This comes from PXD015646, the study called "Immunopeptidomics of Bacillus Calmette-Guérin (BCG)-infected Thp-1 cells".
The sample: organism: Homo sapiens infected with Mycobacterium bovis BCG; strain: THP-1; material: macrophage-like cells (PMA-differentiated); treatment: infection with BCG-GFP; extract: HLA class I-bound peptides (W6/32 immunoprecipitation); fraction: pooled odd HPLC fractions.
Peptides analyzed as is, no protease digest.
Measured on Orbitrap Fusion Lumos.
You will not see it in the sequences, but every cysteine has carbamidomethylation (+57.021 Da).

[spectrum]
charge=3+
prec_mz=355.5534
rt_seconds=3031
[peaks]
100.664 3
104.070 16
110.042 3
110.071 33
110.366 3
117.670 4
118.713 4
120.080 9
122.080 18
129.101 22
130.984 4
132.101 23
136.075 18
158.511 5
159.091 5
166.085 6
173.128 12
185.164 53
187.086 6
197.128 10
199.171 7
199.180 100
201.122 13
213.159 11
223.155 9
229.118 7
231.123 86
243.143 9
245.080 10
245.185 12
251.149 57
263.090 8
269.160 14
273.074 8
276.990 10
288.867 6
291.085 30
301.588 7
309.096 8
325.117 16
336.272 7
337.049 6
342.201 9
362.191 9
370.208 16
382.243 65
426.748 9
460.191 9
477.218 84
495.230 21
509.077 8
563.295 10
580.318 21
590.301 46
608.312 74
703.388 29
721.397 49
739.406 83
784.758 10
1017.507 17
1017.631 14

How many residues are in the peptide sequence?
9 residues in total.

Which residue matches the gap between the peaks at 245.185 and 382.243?
With a residue mass of 137.059, histidine (H) matches the gap of 137.058.

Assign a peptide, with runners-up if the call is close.
VLIDNKHLL
Conf.: confident

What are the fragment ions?
110.071 (Imm-H), 132.101 (y1), 185.164 (a2), 213.159 (b2), 245.185 (y2), 342.201 (int LID), 370.208 (y6^2), 382.243 (y3), 426.748 (y7^2), 495.230 (int DNKH), 721.397 (y6-H2O), 739.406 (y6)

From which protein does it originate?
RUN and FYVE domain-containing protein 1 (RUFY1, Q96T51, Homo sapiens), residues 226 to 234.

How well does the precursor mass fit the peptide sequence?
m/z calculated: 355.5536. Resulting error: -0.6 ppm.